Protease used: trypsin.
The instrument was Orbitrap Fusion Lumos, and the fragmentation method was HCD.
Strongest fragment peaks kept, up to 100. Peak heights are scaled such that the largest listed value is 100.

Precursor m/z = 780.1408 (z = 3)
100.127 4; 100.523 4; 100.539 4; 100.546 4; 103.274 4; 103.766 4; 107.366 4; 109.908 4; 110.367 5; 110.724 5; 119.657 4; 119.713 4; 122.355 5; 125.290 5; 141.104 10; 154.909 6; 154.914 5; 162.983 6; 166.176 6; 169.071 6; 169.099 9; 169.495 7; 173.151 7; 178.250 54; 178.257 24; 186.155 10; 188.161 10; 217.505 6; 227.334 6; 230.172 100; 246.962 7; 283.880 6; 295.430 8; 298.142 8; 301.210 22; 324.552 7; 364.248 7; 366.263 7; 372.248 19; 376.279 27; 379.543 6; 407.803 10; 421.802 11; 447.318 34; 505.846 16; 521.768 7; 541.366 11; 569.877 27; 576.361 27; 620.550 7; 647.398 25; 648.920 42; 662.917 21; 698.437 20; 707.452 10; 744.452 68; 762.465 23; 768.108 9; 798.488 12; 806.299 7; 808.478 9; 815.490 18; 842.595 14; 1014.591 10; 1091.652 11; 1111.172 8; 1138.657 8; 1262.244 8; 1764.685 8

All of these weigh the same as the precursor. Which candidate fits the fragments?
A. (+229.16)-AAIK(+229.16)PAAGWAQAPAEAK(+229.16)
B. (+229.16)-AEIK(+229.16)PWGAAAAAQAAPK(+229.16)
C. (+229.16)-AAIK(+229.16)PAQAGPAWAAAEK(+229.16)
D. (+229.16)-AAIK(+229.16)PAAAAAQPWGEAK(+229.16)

Answer: A
Compare the matched b and y ions: 17 for A, 2 for B, 9 for C and 9 for D.

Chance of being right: 0.99
Assignments: 141.104 [int. PA-CO], 169.099 [int. PA], 230.172 [whole tag], 298.142 [int. PAE], 301.210 [b1], 372.248 [b2], 376.279 [y1], 421.802 [b4^2], 447.318 [y2], 505.846 [b6^2], 541.366 [b7^2], 569.877 [b8^2], 576.361 [y3], 647.398 [y4], 662.917 [b9^2], 698.437 [b10^2], 744.452 [y5], 762.465 [b11^2], 815.490 [y6], 842.595 [b4], 1014.591 [y8]